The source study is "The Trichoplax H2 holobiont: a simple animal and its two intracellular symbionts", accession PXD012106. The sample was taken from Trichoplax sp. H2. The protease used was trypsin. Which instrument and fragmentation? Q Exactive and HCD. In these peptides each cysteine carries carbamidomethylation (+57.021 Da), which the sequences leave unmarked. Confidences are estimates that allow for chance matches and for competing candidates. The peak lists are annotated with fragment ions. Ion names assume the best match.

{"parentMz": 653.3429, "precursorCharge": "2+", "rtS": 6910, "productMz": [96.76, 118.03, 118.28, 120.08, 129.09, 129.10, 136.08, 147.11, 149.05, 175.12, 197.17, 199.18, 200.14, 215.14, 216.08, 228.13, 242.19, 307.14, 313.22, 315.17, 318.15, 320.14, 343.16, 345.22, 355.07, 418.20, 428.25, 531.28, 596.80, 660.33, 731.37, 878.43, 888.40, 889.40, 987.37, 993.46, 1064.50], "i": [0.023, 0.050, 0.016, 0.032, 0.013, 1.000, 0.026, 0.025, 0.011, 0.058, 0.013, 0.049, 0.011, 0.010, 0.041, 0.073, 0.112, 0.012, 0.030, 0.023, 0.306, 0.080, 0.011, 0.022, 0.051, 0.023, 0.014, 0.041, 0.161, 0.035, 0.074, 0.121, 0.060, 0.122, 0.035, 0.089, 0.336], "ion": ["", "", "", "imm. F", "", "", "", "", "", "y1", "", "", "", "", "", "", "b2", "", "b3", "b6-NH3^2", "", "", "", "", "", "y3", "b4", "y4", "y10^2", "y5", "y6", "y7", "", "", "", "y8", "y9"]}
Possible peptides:
- IKADFAELNER, probability 0.99
PTMs: none
Formula: C57H92N16O19
Calculated monoisotopic mass: 1304.6725 Da
Error: -0.9 ppm
Intensity explained: 36%
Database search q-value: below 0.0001
From protein: H(+)-transporting two-sector ATPase (TRIADDRAFT_50246, B3RW75)
Position in protein: 577-587